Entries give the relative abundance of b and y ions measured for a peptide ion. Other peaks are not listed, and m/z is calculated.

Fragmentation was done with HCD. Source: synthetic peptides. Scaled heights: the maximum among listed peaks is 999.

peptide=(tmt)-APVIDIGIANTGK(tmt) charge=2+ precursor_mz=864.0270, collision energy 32
301.207[999](b1)  376.276[90](y1)  398.260[50](b2)  433.297[160](y2)  497.328[190](b3)
534.345[140](y3)  610.413[190](b4)  648.388[200](y4)  713.927[160](y12²⁺)  719.425[340](y5)
725.440[569](b5)  832.509[150](y6)  838.524[170](b6)  889.530[450](y7)  895.545[120](b7)
1002.615[390](y8)  1008.629[120](b8)  1079.666[60](b9)  1117.641[220](y9)  1193.709[40](b10)
1230.725[120](y10)  1294.757[30](b11)  1329.794[30](y11)  1351.778[20](b12)  1426.847[470](y12)

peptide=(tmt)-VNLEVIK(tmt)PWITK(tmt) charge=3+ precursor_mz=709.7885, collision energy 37
329.239[220](b1)  376.276[180](y1)  437.273[20](y5²⁺)  443.282[150](b2)  477.323[330](y2)
556.366[100](b3)  590.407[190](y3)  615.902[220](y6²⁺)  627.913[999](b7²⁺)  672.444[110](y7²⁺)
676.439[40](b8²⁺)  685.408[320](b4)  721.979[130](y8²⁺)  769.479[150](b9²⁺)  776.487[110](y4)
784.477[270](b5)  786.500[110](y9²⁺)  826.021[130](b10²⁺)  843.042[80](y10²⁺)  873.540[989](y5)
876.545[50](b11²⁺)  897.561[190](b6)  900.063[230](y11²⁺)  1230.797[60](y6)  1254.819[40](b7)
1343.881[30](y7)  1442.950[20](y8)

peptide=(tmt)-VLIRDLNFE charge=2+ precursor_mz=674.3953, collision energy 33
148.060[80](y1)  295.129[300](y2)  329.239[460](b1)  356.258[110](b4²⁺)  413.771[999](b5²⁺)
442.323[270](b2)  470.313[100](b6²⁺)  522.256[40](y4)  527.335[509](b7²⁺)  555.407[300](b3)
600.869[519](b8²⁺)  793.384[60](y6)  826.535[70](b5)  906.468[140](y7)  1019.552[519](y8)
1053.662[90](b7)

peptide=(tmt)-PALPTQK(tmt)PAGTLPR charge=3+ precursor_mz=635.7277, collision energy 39
175.119[330](y1)  272.172[260](y2)  327.223[80](b1)  385.256[80](y3)  398.260[999](b2)
486.303[50](y4)  511.344[949](b3)  534.840[120](y8²⁺)  543.325[110](y5)  597.884[599](b7²⁺)
598.869[120](y9²⁺)  614.362[330](y6)  646.411[10](b8²⁺)  649.393[60](y10²⁺)  681.929[50](b9²⁺)
697.919[889](y11²⁺)  709.445[60](b5)  710.440[130](b10²⁺)  711.415[749](y7)  754.462[170](y12²⁺)
760.964[260](b11²⁺)  789.980[80](y13²⁺)  817.506[130](b12²⁺)  837.503[60](b6)  866.032[90](b13²⁺)
1068.673[60](y8)  1196.731[40](y9)  1297.779[30](y10)  1394.832[270](y11)  1520.920[20](b11)

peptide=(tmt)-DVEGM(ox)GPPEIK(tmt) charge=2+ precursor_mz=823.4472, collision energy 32
345.197[749](b1)  376.276[999](y1)  406.758[90](y5²⁺)  444.266[460](b2)  489.360[599](y2)
573.308[759](b3)  618.402[70](y3)  630.330[350](b4)  715.455[280](y4)  777.365[250](b5)
812.508[679](y5)  834.386[280](b6)  869.529[659](y6)  931.439[30](b7)  1016.565[40](y7)
1073.586[140](y8)  1157.535[120](b9)  1202.629[60](y9)  1270.619[80](b10)  1301.697[50](y10)